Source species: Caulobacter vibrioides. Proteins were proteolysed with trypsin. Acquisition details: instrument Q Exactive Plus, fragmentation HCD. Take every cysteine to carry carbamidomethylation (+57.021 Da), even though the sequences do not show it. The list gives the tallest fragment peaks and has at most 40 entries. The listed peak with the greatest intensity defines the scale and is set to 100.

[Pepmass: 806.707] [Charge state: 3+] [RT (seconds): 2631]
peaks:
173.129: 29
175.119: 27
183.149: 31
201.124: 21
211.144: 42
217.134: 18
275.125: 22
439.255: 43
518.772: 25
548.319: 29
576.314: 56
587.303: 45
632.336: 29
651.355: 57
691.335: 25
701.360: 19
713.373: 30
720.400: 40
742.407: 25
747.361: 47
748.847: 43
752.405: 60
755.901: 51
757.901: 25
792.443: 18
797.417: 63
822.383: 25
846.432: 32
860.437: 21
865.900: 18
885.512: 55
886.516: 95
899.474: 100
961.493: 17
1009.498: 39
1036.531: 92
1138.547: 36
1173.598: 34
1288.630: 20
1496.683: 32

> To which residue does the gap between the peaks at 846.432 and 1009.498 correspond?
A difference of 163.066 is observed; it matches tyrosine (Y), residue mass 163.063.

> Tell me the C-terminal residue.
Arginine (R)

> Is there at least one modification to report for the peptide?
Yes, deamidation on N10.

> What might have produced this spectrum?
VTDGPFASFN[+0.9840]GSVEYVDEEKAR
Confidence: high, 98%

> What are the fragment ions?
y1 at 175.119; y5 at 632.336; y6 at 747.361; y7 at 846.432; y8 at 1009.498; y9 at 1138.547; y12²⁺ at 691.335; y13 at 1496.683; y13²⁺ at 748.847; y14²⁺ at 822.383; y15²⁺ at 865.900; b2 at 201.124; a2 at 173.129

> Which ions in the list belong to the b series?
b2.

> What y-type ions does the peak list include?
y1, y5, y6, y7, y8, y9, y12, y13, y14 and y15.